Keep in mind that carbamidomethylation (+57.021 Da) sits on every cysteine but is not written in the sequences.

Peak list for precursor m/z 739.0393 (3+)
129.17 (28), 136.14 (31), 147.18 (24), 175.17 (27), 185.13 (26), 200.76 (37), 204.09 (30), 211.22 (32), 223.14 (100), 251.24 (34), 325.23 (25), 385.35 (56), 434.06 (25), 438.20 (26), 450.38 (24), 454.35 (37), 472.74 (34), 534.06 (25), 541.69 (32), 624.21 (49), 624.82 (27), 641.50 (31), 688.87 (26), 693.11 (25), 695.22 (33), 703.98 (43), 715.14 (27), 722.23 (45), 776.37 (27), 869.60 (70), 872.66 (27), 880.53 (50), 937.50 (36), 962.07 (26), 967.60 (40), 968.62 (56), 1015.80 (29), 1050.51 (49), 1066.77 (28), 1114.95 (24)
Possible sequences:
1. SYSTSSPINIVVSSAGLS(+79.97)PIR 99%
Chemical formula: C93H156N25O35P
Theoretical neutral mass: 2214.0933 Da
Precursor error: +1.2 ppm
Share of listed intensity explained: 50%
Cleavages seen: 9 of 20
Source protein: Catenin delta-2 (CTNND2, Q9UQB3)
Organism: Homo sapiens
Residues whose order the peaks leave open: S1-Y2, S3-N9, S14-A15, G16-S18, P19-I20
Explained peaks:
129.17 28 none
136.14 31 Imm-Y
147.18 24 none
175.17 27 y1
185.13 26 none
200.76 37 none
204.09 30 none
211.22 32 none
223.14 100 a2
251.24 34 b2
325.23 25 none
385.35 56 y3
434.06 25 none
438.20 26 none
450.38 24 none
454.35 37 y4-H3PO4
472.74 34 none
534.06 25 y10^2
541.69 32 none
624.21 49 none
624.82 27 b12^2
641.50 31 none
688.87 26 none
693.11 25 none
695.22 33 none
703.98 43 none
715.14 27 none
722.23 45 y6
776.37 27 y7-NH3 or b16^2
869.60 70 y9-H3PO4
872.66 27 none
880.53 50 y8
937.50 36 b9
962.07 26 none
967.60 40 y9
968.62 56 none
1015.80 29 y20-H3PO4^2
1050.51 49 b10
1066.77 28 y10
1114.95 24 none

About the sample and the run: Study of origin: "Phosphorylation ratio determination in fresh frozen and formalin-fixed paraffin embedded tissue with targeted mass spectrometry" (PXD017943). Biological source: Homo sapiens. Conditions of this sample: material: fresh frozen brain tissue; clinical group: glioblastoma multiforme. Instrument = Orbitrap Fusion Lumos. The fragment scans are low resolution (about ±0.5 m/z).